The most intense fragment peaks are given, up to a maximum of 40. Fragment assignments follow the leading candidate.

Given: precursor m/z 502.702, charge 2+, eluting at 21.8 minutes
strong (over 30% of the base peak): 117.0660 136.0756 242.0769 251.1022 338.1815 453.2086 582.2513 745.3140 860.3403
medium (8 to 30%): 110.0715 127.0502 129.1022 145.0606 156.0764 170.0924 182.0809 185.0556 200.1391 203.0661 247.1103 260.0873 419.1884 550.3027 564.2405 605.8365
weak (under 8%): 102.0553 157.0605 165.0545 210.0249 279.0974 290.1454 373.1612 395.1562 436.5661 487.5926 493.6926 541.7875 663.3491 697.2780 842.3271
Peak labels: 182.0809: y1 +Y | 338.1815: y2 +R | 453.2086: y3 +D | 582.2513: y4 +E | 745.3140: y5 +Y | 373.1612: y5^2 | 860.3403: y6 +D | 145.0606: b2 +GS | 260.0873: b3 +D | 564.2405: y4-H2O | 842.3271: y6-H2O | 127.0502: b2-H2O | 242.0769: b3-H2O | 117.0660: a2 | 493.6926: precursor-H2O^2 | 185.0556: internal-SD-H2O | 203.0661: internal-SD | 251.1022: internal-DY-CO | 279.0974: internal-DY | 102.0553: E immonium | 136.0756: Y immonium
Proposed peptides:
#1 GSDYEDRY (99%)
Formula: C42H57N11O18 | Bonds covered: 6 of 7 | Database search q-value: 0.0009 | Species: Homo sapiens | Order not shown by the fragments: G1-S2

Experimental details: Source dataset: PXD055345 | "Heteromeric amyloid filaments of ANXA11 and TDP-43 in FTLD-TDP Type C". Organism: Homo sapiens. The sample: material: prefrontal cortex, sarkosyl-insoluble filament extract; clinical group: FTLD-TDP type C; extract: sarkosyl-insoluble, chymotrypsin digest; fraction: 1. Proteolysis: chymotrypsin. How were the spectra acquired? On Q Exactive Plus, using HCD.